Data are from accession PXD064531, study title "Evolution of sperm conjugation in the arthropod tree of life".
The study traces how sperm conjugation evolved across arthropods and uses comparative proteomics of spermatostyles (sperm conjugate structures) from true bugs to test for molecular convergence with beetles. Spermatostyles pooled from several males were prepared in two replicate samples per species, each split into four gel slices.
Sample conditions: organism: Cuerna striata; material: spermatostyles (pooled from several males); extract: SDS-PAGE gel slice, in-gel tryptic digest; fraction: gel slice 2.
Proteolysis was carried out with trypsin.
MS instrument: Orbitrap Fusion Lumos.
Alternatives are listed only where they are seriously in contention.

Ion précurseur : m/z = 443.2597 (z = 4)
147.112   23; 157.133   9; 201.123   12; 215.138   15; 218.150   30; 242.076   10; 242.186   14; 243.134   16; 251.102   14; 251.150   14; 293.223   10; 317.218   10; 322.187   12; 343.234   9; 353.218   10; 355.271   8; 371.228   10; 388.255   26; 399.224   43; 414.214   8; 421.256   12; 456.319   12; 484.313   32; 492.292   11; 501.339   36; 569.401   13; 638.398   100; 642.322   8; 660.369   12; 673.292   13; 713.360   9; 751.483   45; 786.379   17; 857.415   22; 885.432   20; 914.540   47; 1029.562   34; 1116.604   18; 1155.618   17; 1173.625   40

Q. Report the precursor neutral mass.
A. 1769.010 Da. Working: subtract the proton mass 1.00728 from the m/z, then multiply by 4.

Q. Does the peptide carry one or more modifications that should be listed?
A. No reportable modification.

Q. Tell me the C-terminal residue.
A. K, that is, lysine.

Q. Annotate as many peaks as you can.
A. y1 at 147.112 | y2-NH3 at 201.123 | int. LE-CO at 215.138 | y2 at 218.150 | b2 at 242.186 | int. LE at 243.134 | int. LH at 251.150 | y3 at 317.218 | int. HLA at 322.187 | b3 at 355.271 | b7^2 at 371.228 | y4 at 388.255 | int. YLH at 414.214 | int. HLAV at 421.256 | a4 at 456.319 | b4 at 484.313 | y5 at 501.339 | y6 at 638.398 | y7 at 751.483 | y8 at 914.540 | y10 at 1116.604 | y11-H2O at 1155.618 | y11 at 1173.625

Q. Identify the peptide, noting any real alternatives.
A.
1. LKLEIGSDYLHLAVAK: almost certain

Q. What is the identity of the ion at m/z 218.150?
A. Assignment for m/z 218.150: y2, i.e. the last 2 residues (AK), charge 1+.

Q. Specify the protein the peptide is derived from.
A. Thioredoxin domain-containing protein (g.19013, A0A1B6F5V9, Cuerna arida), residues 53 to 68.

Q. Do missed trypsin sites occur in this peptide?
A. Cleavage did not occur after K2; the total is 1.

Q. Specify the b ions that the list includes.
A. b2, b3, b4 and b7.